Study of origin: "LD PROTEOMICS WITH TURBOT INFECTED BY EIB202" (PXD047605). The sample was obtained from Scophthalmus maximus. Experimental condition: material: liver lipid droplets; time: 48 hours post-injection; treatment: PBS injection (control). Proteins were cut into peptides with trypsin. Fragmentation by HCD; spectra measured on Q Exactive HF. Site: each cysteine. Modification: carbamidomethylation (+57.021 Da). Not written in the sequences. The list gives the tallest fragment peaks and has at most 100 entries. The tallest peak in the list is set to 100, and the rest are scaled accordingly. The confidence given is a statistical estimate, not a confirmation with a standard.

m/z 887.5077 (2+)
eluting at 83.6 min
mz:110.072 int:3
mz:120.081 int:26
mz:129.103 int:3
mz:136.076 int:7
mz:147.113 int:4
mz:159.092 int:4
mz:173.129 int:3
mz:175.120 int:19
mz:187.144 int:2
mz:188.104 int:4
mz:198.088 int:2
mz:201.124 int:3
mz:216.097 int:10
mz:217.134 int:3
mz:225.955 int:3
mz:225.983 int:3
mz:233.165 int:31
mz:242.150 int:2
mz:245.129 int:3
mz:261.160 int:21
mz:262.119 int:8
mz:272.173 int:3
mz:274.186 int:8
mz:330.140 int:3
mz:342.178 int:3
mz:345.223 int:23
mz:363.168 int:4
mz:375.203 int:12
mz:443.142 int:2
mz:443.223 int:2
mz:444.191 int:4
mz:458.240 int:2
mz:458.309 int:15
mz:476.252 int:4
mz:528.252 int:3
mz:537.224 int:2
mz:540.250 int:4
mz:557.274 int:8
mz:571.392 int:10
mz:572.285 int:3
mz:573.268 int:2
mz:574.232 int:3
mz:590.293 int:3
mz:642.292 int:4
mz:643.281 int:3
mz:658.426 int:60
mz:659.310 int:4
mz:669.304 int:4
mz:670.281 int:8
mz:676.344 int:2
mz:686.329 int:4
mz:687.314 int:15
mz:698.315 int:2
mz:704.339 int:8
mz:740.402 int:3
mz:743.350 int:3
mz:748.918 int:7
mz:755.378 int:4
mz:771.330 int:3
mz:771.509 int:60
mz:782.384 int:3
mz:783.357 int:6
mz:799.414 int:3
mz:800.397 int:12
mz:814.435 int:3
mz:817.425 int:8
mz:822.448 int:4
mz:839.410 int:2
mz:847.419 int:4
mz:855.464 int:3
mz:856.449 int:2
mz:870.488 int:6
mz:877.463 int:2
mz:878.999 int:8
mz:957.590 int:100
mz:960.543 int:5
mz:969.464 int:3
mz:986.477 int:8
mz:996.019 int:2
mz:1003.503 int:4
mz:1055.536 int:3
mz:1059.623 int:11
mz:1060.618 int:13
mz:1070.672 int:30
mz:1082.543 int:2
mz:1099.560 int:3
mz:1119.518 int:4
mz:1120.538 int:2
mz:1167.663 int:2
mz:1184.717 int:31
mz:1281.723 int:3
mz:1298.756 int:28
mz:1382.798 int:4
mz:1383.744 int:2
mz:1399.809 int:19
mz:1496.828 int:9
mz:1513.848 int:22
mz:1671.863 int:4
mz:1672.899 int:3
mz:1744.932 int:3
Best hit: IFNTNNLWISLLAVR
Reliability: 99%
Calculated mass: 1772.9937 Da | Share of listed intensity explained: 77% | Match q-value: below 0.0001
Peak labels: 957.590 = y8, 771.509 = y7, 658.426 = y6, 1184.717 = y10, 233.165 = a2, 1070.672 = y9, 1298.756 = y11, 120.081 = immonium F, 345.223 = y3, 1513.848 = y13, 261.160 = b2, 1399.809 = y12, 175.120 = y1, 687.314 = b6-NH3, 458.309 = y4, 800.397 = b7-NH3, 375.203 = b3, 571.392 = y5, 216.097 = internal-NT, 1496.828 = y13-NH3, 986.477 = b8-NH3, 878.999 = prec-NH3²⁺, 817.425 = b7, 704.339 = b6, 262.119 = internal-FN, 274.186 = y2, 748.918 = y13-NH3²⁺, 1003.503 = b8, 476.252 = b4, 188.104 = internal-NT-CO, 822.448 = y14-NH3²⁺, 363.168 = internal-FNT, 686.329 = b6-H2O, 159.092 = immonium W, 572.285 = b5-H2O, 173.129 = internal-IS-CO, 1281.723 = y11-NH3, 201.124 = internal-IS, 590.293 = b5, 330.140 = internal-NTN, 1099.560 = b9-NH3, 342.178 = internal-NNL, 799.414 = b7-H2O, 443.223 = internal-TNNL, 198.088 = internal-NT-H2O, 676.344 = a6, 573.268 = b5-NH3, 458.240 = b4-H2O